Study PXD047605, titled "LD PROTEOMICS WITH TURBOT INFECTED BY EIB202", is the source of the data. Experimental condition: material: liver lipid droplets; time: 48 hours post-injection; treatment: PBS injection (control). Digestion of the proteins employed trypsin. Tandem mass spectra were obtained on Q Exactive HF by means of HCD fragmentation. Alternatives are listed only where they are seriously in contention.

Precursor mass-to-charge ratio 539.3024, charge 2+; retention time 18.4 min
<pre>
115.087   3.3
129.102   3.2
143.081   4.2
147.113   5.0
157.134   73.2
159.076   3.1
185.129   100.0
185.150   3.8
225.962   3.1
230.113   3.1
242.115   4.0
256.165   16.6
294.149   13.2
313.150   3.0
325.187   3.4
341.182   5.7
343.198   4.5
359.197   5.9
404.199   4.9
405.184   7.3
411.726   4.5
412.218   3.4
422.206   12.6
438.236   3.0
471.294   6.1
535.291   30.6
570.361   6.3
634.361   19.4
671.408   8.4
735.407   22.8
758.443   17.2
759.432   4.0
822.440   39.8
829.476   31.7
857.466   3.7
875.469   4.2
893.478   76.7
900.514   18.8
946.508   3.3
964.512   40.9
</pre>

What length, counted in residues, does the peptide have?
10 residues long.

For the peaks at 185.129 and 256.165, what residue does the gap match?
The two peaks differ by 71.036; this matches alanine (A), residue mass 71.037.

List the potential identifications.
IAASTVLQM(+15.99)K (high)

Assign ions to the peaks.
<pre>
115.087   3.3 internal AA-CO
129.102   3.2 y1-H2O
143.081   4.2 internal AA
147.113   5.0 y1
157.134   73.2 a2
159.076   3.1 internal AS
185.129   100.0 b2
185.150   3.8 ?
225.962   3.1 ?
230.113   3.1 internal AAS
242.115   4.0 ?
256.165   16.6 b3
294.149   13.2 y2
313.150   3.0 ?
325.187   3.4 b4-H2O
341.182   5.7 ?
343.198   4.5 b4
359.197   5.9 ?
404.199   4.9 y3-H2O
405.184   7.3 y3-NH3
411.726   4.5 y7++
412.218   3.4 ?
422.206   12.6 y3
438.236   3.0 y8-H2O++
471.294   6.1 y4-CH4SO
535.291   30.6 y4
570.361   6.3 y5-CH4SO
634.361   19.4 y5
671.408   8.4 y6-CH4SO
735.407   22.8 y6
758.443   17.2 y7-CH4SO
759.432   4.0 ?
822.440   39.8 y7
829.476   31.7 y8-CH4SO
857.466   3.7 ?
875.469   4.2 y8-H2O
893.478   76.7 y8
900.514   18.8 y9-CH4SO
946.508   3.3 y9-H2O
964.512   40.9 y9
</pre>

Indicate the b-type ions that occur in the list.
b2, b3 and b4.

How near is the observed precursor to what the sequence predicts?
The theoretical value, m/z 539.3023, yields a relative error of +0.2 ppm.

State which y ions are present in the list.
y1, y2, y3, y4, y5, y6, y7, y8 and y9.